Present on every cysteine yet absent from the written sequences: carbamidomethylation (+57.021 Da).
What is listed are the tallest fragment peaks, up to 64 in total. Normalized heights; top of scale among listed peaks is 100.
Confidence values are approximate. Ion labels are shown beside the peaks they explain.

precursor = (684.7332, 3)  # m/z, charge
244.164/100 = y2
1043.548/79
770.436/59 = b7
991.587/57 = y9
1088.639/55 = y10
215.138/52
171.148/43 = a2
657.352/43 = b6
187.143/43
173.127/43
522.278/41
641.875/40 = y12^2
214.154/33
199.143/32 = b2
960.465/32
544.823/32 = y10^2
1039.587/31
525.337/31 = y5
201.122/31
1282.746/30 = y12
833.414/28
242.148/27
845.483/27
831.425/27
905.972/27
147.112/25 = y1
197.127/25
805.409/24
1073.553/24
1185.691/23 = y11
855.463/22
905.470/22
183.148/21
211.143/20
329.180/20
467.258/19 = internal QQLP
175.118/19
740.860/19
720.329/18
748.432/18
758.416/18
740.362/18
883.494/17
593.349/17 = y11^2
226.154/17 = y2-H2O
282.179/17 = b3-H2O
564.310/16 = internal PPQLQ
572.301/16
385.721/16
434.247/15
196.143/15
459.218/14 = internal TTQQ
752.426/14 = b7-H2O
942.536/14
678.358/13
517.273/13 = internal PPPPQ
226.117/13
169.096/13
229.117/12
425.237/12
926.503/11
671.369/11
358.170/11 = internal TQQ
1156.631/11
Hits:
1) VVTTQQLPPPPQLQPAIPK (near certain)
Chemical formula: C95H158N24O26
Error: -0.1 ppm
Share of listed intensity explained: 42%
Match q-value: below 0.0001
Protein: Desmoglein-2-like (LOC115592030, A0A671UXE2)
Precursor neutral mass: 2051.178 Da
Looks chimeric with: QLSLLQASHLESEQALQR, charge 3, m/z 684.37; its peaks: y1 175.118, b2 242.148, b3 329.180, y7 831.425, y8 960.465, y9 1073.553

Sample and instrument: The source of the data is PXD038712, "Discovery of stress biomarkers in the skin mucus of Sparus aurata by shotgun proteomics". Organism: Sparus aurata. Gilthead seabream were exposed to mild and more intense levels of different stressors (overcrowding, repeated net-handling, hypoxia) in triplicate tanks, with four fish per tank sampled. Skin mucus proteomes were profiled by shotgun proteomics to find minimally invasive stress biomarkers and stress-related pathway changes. Conditions of this sample: material: skin mucus; treatment: repeated net-handling. Proteins were proteolysed with trypsin. Analysis was carried out on Q Exactive.